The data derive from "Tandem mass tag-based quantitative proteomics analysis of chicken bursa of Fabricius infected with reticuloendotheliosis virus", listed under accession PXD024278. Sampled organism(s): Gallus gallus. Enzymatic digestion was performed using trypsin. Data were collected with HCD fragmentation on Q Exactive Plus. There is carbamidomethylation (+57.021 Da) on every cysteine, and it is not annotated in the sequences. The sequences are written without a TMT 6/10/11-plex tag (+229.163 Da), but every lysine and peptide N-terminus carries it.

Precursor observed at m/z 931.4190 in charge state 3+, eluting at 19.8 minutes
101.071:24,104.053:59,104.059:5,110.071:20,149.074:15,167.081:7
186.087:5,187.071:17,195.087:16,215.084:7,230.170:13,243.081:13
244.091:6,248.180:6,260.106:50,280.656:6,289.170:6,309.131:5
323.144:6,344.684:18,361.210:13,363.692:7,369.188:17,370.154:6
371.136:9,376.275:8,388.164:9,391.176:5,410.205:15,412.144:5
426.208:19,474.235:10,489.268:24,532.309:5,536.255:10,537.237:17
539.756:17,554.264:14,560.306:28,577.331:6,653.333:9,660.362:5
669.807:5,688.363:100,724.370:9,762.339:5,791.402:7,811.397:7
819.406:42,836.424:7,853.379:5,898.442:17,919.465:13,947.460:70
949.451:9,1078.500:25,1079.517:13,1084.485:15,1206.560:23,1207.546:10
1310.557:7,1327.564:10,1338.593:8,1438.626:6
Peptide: MQAQMQMQMQGGEGESSAVQGHNV, probability 99%
Chemical formula: C108[13C]4H183N34[15N]O40S4
Monoisotopic mass: 2791.2349 Da
Bond coverage: 16 of 23
Protein match: Septin-7 (SEPTIN2, A0A8V0ZUU5)
Residues: 310-333
Taxon: Gallus gallus
Neutral mass: 2791.235 Da
Fragment assignments:
m/z 101.071: imm Q
m/z 104.053: imm M
m/z 110.071: imm H
m/z 186.087: int QG
m/z 187.071: int GE
m/z 195.087: int GH
m/z 230.170: cleaved tag
m/z 244.091: int GGE
m/z 260.106: int QM
m/z 309.131: int GHN
m/z 323.144: int QGH
m/z 361.210: b1
m/z 369.188: y3
m/z 388.164: int QMQ
m/z 426.208: y4
m/z 489.268: b2
m/z 532.309: a3
m/z 537.237: y5-NH3
m/z 554.264: y5
m/z 560.306: b3
m/z 653.333: y6
m/z 688.363: b4
m/z 724.370: y7
m/z 811.397: y8
m/z 819.406: b5
m/z 898.442: y9
m/z 919.465: a6
m/z 947.460: b6
m/z 1078.500: b7
m/z 1084.485: y11
m/z 1206.560: b8
m/z 1310.557: y14-NH3
m/z 1438.626: y15-NH3